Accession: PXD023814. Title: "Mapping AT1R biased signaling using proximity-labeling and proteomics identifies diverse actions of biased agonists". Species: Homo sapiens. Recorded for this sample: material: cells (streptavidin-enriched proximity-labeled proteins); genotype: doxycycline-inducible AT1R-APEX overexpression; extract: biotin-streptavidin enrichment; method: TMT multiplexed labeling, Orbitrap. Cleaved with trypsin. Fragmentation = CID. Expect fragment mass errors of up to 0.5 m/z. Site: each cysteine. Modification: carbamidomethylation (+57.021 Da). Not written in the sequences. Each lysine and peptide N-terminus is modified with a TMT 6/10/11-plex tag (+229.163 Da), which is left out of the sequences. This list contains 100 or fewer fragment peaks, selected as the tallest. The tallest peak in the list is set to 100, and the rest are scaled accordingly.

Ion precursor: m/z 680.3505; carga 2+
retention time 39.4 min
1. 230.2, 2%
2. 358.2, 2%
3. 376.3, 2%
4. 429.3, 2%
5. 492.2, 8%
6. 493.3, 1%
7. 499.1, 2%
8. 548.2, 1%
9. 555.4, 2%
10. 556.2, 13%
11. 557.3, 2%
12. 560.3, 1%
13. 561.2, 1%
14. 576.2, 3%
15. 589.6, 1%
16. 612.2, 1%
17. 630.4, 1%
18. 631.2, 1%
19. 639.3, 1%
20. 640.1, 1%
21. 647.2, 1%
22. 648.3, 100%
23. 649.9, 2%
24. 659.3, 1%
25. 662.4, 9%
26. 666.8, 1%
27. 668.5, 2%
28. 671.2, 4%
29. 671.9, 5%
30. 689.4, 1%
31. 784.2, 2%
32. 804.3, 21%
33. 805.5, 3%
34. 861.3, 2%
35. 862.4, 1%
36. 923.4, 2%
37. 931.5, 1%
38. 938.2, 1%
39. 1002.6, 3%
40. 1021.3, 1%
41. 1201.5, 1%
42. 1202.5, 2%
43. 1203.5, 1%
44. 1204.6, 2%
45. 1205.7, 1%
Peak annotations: b1+ = 358.2; b2+ = 429.3; y4+ = 556.2; y4+ iso1 = 557.3; b3+ = 576.2; y5+ = 671.2; b4+ = 689.4; b5+ = 804.3; b5+ iso1 = 805.5; y8+ = 1002.6
Leading candidate: QAFIDFM(ox)SR - 99%
PTMs: oxidation on M7
Precursor mass error: +0.7 ppm
Bond coverage: 5 of 8
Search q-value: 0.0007
Order not fixed by the main ion series: F6-R9